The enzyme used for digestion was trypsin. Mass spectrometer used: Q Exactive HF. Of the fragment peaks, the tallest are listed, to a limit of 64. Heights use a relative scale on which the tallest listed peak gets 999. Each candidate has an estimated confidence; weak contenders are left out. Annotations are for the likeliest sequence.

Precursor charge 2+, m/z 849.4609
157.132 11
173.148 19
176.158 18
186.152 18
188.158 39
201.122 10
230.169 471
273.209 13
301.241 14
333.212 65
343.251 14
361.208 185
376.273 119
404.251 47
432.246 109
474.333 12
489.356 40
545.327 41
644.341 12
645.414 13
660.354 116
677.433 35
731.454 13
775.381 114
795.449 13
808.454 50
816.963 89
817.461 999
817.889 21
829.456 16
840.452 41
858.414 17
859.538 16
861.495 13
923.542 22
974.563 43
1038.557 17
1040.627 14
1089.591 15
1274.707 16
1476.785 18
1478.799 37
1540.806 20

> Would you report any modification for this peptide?
Yes. Modification entry: a TMT 6/10/11-plex tag on the N-terminus, oxidation on M6 and a TMT 6/10/11-plex tag on K11.

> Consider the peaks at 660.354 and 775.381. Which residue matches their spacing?
The spacing of 115.027 matches aspartate (D), whose residue mass is 115.027.

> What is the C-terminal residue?
Lysine, i.e. K.

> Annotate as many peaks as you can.
376.273 → y1 +K[TMT6plex]
489.356 → y2 +L
677.433 → y4 +ST
923.542 → y6 +M[Oxidation]V
1038.557 → y7 +D
361.208 → b1 +[TMT6plex]-M
432.246 → b2 +A
545.327 → b3 +L
660.354 → b4 +D
775.381 → b5 +D
859.538 → y6-64
974.563 → y7-64
1089.591 → y8-64
858.414 → b6-64
333.212 → a1
404.251 → a2
817.461 → p-64^2
840.452 → p-18^2
230.169 → cleaved tag

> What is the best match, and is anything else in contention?
[TMT6plex]-MALDDM[Oxidation]VSTLK[TMT6plex] - confident

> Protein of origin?
T-complex protein 1 subunit gamma (Cct3, Q6P502, Rattus norvegicus), residues 128 to 138.

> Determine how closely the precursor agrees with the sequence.
Referenced to the computed m/z of 849.4645, the error is -4.3 ppm.

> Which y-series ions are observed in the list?
y1, y2, y4, y6 and y7.

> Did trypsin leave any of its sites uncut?
Missed cleavages: none.